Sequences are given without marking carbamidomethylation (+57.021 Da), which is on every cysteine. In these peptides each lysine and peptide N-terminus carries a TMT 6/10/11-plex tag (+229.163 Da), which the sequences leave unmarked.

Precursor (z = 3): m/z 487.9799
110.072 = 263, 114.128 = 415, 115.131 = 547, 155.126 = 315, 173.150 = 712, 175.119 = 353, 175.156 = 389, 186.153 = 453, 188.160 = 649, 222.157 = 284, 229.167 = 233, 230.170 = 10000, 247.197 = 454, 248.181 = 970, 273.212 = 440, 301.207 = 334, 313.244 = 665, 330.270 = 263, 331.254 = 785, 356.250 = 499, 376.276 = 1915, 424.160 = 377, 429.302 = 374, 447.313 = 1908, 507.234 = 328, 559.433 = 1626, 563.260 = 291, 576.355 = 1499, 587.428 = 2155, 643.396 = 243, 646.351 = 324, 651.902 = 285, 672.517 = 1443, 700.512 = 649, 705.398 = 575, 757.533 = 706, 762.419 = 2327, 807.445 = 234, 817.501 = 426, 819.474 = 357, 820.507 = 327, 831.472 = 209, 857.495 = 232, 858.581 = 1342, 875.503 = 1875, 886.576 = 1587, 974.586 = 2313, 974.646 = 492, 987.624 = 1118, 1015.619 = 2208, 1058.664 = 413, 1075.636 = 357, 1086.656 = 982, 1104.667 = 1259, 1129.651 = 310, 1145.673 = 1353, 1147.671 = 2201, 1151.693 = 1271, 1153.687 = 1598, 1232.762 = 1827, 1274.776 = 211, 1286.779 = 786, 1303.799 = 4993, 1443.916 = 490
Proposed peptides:
1. KIGEEAK | secure
Mods: only the fixed ones
Backbone bonds with an ion: 6 of 6
From protein: Ribosome-recycling factor (frr, P68786)
Residues: 118-124
Species: Staphylococcus aureus
Stretches of unproven order: none
Peak annotations:
intact tag 230.170
y1 376.276
y2-H2O 429.302
y2 447.313
a1 559.433
y3 576.355
b1 587.428
a2 672.517
b2 700.512
y4 705.398
b3 757.533
y5 762.419
y6-H2O 857.495
a4 858.581
y6 875.503
b4 886.576
a5 987.624
b5 1015.619
a6 1058.664
b6 1086.656

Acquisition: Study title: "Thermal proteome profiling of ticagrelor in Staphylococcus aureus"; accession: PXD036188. In terms of species, the sample is from Staphylococcus aureus. Enzyme used for proteolysis: trypsin. MS used: Q Exactive.